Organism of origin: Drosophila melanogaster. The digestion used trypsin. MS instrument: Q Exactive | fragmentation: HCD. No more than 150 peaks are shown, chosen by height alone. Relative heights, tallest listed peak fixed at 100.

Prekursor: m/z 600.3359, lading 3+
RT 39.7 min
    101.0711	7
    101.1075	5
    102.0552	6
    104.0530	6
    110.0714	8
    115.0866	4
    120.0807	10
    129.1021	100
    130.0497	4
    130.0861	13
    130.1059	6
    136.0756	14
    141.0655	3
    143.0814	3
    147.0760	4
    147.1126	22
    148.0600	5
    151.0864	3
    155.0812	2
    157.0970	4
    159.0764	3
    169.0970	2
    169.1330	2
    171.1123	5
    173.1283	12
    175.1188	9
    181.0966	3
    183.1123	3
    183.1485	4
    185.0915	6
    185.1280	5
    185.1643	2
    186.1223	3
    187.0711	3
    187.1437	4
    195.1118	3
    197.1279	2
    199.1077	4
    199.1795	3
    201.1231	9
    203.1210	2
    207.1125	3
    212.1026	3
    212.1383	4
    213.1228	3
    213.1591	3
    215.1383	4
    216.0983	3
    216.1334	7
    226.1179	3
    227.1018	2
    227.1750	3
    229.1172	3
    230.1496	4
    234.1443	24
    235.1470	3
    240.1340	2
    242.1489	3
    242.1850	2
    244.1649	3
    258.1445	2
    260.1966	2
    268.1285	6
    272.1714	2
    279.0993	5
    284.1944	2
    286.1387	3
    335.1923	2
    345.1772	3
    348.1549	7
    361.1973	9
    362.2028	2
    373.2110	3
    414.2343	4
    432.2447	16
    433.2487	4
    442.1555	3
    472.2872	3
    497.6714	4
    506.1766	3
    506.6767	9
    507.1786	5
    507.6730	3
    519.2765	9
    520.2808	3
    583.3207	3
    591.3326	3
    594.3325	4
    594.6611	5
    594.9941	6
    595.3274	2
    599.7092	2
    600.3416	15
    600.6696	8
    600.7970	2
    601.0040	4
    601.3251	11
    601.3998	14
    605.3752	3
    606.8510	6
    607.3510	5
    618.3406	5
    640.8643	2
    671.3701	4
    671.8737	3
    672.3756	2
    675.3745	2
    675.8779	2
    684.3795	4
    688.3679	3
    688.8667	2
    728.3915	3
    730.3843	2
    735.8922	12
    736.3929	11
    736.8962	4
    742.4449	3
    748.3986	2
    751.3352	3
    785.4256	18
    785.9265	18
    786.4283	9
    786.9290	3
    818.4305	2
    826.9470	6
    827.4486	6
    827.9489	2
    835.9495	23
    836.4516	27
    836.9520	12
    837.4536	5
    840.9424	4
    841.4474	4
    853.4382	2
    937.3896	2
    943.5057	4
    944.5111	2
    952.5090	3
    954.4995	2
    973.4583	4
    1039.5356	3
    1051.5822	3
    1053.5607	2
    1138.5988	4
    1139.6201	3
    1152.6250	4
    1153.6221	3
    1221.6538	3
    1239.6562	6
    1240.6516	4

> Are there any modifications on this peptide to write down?
No, none to report.

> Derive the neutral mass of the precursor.
It comes to 1797.986 Da, via (m/z − 1.00728) × 3.

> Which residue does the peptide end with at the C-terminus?
Lysine [K].

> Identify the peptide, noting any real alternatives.
KTVEELRPEVVSPTSK
Estimated confidence: high
Other contenders: -

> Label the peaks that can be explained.
101.1075 (a1) | 102.0552 (imm(E)) | 129.1021 (y1-H2O) | 130.0861 (y1-NH3) | 130.1059 (y1-H2O isotope) | 147.1126 (y1) | 212.1383 (b2-H2O) | 213.1228 (b2-NH3) | 216.1334 (y2-H2O) | 230.1496 (b2) | 234.1443 (y2) | 235.1470 (y2 isotope) | 268.1285 (int SPT-H2O) | 286.1387 (int SPT) | 335.1923 (y3) | 414.2343 (y4-H2O) | 432.2447 (y4) | 433.2487 (y4 isotope) | 519.2765 (y5) | 520.2808 (y5 isotope) | 591.3326 (b10++) | 594.3325 (p-H2O+++) | 606.8510 (y11++) | 607.3510 (y11++ isotope) | 618.3406 (y6) | 640.8643 (b11++) | 671.3701 (y12++) | 671.8737 (y12++ isotope) | 672.3756 (y12++ 2nd isotope) | 675.3745 (b12-H2O++) | 675.8779 (b12-H2O++ isotope) | 684.3795 (b12++) | 735.8922 (y13++) | 736.3929 (y13++ isotope) | 736.8962 (y13++ 2nd isotope) | 785.4256 (y14++) | 785.9265 (y14++ isotope) | 786.4283 (y14++ 2nd isotope) | 786.9290 (y14++ 3rd isotope) | 818.4305 (b15-NH3++) | 826.9470 (b15++) | 827.4486 (b15++ isotope) | 827.9489 (b15++ 2nd isotope) | 835.9495 (y15++) | 836.4516 (y15++ isotope) | 836.9520 (y15++ 2nd isotope) | 837.4536 (y15++ 3rd isotope) | 943.5057 (y9) | 944.5111 (y9 isotope)

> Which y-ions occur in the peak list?
y1, y2, y3, y4, y5, y6, y9, y11, y12, y13, y14 and y15.

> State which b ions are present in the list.
b2, b10, b11, b12 and b15.